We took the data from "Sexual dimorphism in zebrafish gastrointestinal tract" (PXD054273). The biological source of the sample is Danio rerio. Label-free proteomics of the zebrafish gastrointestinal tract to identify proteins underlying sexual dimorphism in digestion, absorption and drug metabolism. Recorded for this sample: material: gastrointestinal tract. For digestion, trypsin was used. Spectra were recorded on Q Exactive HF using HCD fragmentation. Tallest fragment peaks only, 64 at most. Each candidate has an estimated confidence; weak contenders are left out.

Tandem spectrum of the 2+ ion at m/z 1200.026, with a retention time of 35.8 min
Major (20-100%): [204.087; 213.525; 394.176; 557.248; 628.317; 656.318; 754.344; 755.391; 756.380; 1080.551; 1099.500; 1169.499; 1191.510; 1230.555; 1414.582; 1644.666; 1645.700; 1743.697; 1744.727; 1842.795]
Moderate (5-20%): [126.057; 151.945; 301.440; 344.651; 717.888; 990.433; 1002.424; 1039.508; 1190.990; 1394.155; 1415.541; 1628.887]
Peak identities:
- y3 +C[Carbamidomethyl]SK, 394.176
- y7, 754.344
- y11, 1169.499
- y13 +NM, 1414.582
- y15 +TE, 1644.666
- y17 +VV, 1842.795
- y18++ +H, 990.433
- b5, 557.248
- b6 +V, 656.318
- b7 +V, 755.391
- b10 +TEN, 1099.500
- b11 +M, 1230.555
- b15, 1645.700
- a6, 628.317
- p-NH3++, 1191.510
Match: TGNFHVVTENMPC[Carbamidomethyl]GTTGTTC[Carbamidomethyl]SK, 0.90
Mods: carbamidomethylation on C13 and carbamidomethylation on C20
Protein's organism: Danio rerio
Observed mass: 2398.037 Da
Residues whose order the peaks leave open: T1-F4, T8-E9, P12-T15, T16-T19, C20-K22